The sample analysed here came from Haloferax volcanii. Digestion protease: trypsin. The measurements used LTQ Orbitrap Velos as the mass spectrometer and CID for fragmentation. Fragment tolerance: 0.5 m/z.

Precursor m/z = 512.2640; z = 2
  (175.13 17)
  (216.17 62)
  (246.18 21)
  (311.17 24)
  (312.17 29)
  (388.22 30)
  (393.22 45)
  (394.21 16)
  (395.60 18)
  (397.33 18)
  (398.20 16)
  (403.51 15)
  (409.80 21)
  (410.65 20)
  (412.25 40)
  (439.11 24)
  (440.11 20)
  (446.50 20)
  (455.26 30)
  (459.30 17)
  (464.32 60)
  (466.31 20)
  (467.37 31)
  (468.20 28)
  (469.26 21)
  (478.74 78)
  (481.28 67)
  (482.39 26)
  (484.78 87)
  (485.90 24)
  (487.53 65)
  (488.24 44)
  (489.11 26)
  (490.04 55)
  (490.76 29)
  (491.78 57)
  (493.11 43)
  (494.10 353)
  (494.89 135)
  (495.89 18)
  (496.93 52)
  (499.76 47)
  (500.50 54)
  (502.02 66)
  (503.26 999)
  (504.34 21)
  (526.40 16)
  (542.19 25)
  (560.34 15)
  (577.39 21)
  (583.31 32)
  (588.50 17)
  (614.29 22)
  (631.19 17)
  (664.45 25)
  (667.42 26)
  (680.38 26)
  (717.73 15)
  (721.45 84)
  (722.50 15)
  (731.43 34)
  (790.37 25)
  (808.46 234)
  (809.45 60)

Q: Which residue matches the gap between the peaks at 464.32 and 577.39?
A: Measured gap 113.07 versus residue mass 113.08: a match to leucine or isoleucine (L/I).

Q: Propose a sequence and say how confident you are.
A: NTSGSLAFAR
Match confidence: 99%
Competing matches: none

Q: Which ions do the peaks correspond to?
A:
175.13  y1
216.17  b2
246.18  y2
393.22  y3
394.21  y3+i
464.32  y4
503.26  precursor-18(2+)
577.39  y5
614.29  b7-17
664.45  y6
721.45  y7
722.50  y7+i
790.37  y8-18
808.46  y8
809.45  y8+i

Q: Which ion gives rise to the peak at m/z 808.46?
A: The ion y8 accounts for m/z 808.46: the last 8 residues (SGSLAFAR), charge 1+.

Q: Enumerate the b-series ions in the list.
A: b2.